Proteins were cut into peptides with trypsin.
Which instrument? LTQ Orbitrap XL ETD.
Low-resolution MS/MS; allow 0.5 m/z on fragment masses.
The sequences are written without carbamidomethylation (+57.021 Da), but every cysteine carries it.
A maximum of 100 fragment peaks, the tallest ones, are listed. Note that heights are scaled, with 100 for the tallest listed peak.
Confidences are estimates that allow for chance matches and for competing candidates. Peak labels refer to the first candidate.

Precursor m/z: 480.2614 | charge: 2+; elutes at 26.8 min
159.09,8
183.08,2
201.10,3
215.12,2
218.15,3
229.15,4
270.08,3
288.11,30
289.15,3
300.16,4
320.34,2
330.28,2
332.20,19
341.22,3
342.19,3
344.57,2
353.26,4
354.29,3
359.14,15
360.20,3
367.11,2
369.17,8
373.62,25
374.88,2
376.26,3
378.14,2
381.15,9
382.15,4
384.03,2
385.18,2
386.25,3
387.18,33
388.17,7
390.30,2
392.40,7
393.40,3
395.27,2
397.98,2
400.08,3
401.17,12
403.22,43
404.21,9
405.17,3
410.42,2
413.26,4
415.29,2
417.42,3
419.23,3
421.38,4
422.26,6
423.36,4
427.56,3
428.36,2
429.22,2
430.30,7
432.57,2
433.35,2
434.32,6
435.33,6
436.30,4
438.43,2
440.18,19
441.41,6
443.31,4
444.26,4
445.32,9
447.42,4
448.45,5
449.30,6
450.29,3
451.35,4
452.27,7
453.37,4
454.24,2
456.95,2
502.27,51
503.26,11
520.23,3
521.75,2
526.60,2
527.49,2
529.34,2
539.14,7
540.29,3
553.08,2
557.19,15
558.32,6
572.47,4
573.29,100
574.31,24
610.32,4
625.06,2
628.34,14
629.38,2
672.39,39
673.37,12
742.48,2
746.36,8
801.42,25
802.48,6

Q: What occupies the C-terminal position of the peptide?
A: Lysine, K.

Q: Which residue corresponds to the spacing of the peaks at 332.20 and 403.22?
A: Taking the difference yields 71.02, in agreement with alanine (A), residue mass 71.04.

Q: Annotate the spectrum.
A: 218.15 y2, 332.20 y3, 403.22 y4, 502.27 y5, 573.29 y6, 672.39 y7, 801.42 y8, 401.17 y8^2+, 159.09 b2, 288.11 b3, 387.18 b4, 557.19 b6, 628.34 b7, 201.10 y2-NH3, 270.08 b3-H2O, 369.17 b4-H2O, 440.18 b5-H2O, 610.32 b7-H2O, 359.14 a4, 388.17 b4 13C, 404.21 y4 13C, 503.26 y5 13C, 558.32 b6 13C, 574.31 y6 13C, 629.38 b7 13C, 673.37 y7 13C, 802.48 y8 13C

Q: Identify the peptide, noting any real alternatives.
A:
  SAEVAVANAK, near certain, 99%

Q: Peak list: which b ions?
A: b2, b3, b4, b6 and b7.

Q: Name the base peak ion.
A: m/z 573.29 is labelled y6, which refers to the last 6 residues (AVANAK), charge 1+.

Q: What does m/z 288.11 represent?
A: Ion b3 is the peak at m/z 288.11: the first 3 residues (SAE), charge 1+.